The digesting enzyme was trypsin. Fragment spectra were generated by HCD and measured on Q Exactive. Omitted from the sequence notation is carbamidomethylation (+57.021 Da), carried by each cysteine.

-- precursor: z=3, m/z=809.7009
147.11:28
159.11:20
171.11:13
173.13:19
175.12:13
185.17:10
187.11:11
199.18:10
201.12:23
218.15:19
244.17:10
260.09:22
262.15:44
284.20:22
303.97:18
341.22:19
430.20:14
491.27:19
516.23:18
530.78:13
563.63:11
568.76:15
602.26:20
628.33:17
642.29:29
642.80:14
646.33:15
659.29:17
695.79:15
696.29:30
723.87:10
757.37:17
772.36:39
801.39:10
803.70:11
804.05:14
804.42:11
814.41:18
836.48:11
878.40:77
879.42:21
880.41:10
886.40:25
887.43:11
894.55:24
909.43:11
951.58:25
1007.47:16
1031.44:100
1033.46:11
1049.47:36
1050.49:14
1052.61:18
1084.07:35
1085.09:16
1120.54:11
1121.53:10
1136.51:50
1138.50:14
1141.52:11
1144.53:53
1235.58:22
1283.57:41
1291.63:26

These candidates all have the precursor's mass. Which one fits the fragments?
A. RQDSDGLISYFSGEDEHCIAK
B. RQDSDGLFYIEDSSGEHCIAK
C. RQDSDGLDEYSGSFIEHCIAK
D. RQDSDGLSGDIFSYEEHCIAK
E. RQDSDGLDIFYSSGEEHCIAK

Candidate D. b and y ions matched in the spectrum: 8 for A, 8 for B, 8 for C, 18 for D and 9 for E.

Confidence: 99%
Peak annotations: 147.11 (y1); 171.11 (internal GL); 201.12 (y2-17); 218.15 (y2); 260.09 (internal SDG); 430.20 (b8^2+); 491.27 (y4); 516.23 (b10^2+); 568.76 (y9^2+); 602.26 (b5); 628.33 (y5); 642.29 (y10^2+); 659.29 (b6); 757.37 (y6); 772.36 (b7); 803.70 (precursor-18^3+); 886.40 (y7); 1031.44 (b10); 1049.47 (y8); 1136.51 (y9); 1144.53 (b11); 1283.57 (y10)